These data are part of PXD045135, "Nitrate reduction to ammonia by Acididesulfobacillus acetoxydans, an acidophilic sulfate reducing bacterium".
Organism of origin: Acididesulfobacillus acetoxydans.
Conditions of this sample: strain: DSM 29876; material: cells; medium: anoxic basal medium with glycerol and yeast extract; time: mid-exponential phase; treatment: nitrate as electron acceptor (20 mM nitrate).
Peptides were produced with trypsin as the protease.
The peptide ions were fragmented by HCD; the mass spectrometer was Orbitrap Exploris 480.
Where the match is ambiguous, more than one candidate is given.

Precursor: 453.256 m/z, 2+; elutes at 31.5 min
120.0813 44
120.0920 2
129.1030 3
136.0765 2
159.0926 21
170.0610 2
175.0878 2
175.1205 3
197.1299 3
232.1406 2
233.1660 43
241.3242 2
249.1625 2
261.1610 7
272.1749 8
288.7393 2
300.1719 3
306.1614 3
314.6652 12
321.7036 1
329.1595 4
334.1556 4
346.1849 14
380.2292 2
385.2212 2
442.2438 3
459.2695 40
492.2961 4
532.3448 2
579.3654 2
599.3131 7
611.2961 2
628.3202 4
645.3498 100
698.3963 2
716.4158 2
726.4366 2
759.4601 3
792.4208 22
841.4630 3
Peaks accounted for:
mz,ion
175.1205,y1 +R
232.1406,y2 +G
346.1849,y3 +N
459.2695,y4 +L
645.3498,y5 +W
792.4208,y6 +F
261.1610,b2 +LF
329.1595,y3-NH3
442.2438,y4-NH3
628.3202,y5-NH3
314.6652,y5-NH3^2
233.1660,a2
272.1749,internal WL-CO
300.1719,internal WL
306.1614,internal FW-CO
334.1556,internal FW
120.0813,F immonium
159.0926,W immonium
Best hit: LFWLNGR [very high]
Molecular formula: C44H64N12O9
Calculated monoisotopic mass: 904.4919 Da
Backbone bonds with an ion: 6 of 6
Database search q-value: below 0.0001